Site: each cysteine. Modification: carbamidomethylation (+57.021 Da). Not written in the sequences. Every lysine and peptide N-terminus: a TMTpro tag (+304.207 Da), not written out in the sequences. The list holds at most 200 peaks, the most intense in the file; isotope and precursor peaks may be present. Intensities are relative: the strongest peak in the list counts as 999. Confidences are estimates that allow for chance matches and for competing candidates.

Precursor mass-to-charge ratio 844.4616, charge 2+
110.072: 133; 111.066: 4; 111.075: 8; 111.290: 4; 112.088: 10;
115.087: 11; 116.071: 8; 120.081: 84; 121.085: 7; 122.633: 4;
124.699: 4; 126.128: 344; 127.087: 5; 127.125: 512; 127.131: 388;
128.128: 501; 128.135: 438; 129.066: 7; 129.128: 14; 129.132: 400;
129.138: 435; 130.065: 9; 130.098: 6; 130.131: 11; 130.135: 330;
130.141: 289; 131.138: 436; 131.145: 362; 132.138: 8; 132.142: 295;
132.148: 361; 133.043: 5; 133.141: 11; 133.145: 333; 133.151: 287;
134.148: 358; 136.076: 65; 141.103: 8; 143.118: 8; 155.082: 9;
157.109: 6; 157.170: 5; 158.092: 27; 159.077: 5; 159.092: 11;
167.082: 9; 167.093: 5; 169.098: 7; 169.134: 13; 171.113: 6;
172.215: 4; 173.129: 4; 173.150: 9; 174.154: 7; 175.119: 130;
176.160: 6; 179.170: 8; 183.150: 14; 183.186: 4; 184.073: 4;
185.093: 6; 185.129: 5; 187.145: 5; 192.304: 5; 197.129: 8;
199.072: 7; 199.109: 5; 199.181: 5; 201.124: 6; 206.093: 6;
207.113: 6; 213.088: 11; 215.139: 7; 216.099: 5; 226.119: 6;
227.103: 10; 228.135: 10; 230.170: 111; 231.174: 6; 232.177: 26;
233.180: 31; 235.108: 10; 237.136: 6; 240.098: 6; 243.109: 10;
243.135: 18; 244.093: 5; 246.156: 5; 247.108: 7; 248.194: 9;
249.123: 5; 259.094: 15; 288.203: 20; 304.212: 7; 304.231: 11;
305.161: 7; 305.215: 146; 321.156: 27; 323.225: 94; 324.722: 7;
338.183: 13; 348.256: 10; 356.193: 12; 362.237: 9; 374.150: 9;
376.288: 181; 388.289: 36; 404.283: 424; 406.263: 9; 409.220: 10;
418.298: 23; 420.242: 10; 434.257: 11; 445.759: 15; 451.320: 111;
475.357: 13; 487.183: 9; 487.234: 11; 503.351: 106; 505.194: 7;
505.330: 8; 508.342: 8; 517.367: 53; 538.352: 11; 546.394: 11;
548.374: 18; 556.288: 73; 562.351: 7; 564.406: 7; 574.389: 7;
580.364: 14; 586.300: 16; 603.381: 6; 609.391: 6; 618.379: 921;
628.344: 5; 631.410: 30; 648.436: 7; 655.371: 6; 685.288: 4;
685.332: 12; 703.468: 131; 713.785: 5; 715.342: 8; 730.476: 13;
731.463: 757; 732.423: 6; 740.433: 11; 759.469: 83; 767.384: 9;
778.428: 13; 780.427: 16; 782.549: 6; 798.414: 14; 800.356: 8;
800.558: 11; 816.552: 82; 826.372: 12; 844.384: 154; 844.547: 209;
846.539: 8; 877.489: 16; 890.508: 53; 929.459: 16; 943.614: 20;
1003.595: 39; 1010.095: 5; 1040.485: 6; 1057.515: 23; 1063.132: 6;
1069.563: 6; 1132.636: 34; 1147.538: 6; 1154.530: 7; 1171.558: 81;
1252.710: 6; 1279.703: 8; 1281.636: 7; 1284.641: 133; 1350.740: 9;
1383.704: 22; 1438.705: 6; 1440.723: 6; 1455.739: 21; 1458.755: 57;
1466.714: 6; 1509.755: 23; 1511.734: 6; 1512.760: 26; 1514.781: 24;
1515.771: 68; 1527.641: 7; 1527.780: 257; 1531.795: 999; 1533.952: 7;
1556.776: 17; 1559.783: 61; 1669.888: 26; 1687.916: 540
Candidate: VINQMLEFAYR, very high
PTMs: only the fixed ones
Molecular formula: C71[13C]7H123N17[15N]2O20S
Calculated monoisotopic mass: 1686.9088 Da
Matched intensity: 61%
Bonds covered: 10 of 10
From protein: Transcription initiation factor TFIID subunit 9-like (LOC103049935, A0A9F2RB38)
Residues: 17-27
Identified fragments:
175.119	y1
338.183	y2
409.220	y3
556.288	y4
685.332	y5
798.414	y6
929.459	y7
1057.515	y8
1171.558	y9
1284.641	y10
404.283	b1
517.367	b2
631.410	b3
759.469	b4
890.508	b5
1003.595	b6
1132.636	b7
1279.703	b8
1350.740	b9
157.109	y1-H2O
158.092	y1-NH3
321.156	y2-NH3
1040.485	y8-NH3
1154.530	y9-NH3
376.288	a1
1687.916	precursor
356.193	INQ internal
374.150	NQM internal
487.234	INQM internal
112.088	imm R-NH3
120.081	imm F
136.076	imm Y
305.215	whole tag
126.128	tag reporter
127.125	tag reporter
127.131	tag reporter
128.128	tag reporter
128.135	tag reporter
129.128	tag reporter
129.132	tag reporter
129.138	tag reporter
130.131	tag reporter
130.135	tag reporter
130.141	tag reporter
131.138	tag reporter
131.145	tag reporter
132.138	tag reporter
132.142	tag reporter
132.148	tag reporter
133.141	tag reporter
133.145	tag reporter
133.151	tag reporter
134.148	tag reporter
121.085	imm F 13C

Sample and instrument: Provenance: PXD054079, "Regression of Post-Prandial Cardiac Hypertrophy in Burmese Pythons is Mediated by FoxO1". Species of origin: Python bivittatus. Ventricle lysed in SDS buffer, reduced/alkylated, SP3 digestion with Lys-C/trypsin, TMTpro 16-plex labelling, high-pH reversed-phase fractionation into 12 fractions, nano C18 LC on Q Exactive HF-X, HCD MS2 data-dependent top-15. The protease here was trypsin. Acquisition instrument: Q Exactive HF-X. The software merged each recognised isotope cluster into one peak at charge 1.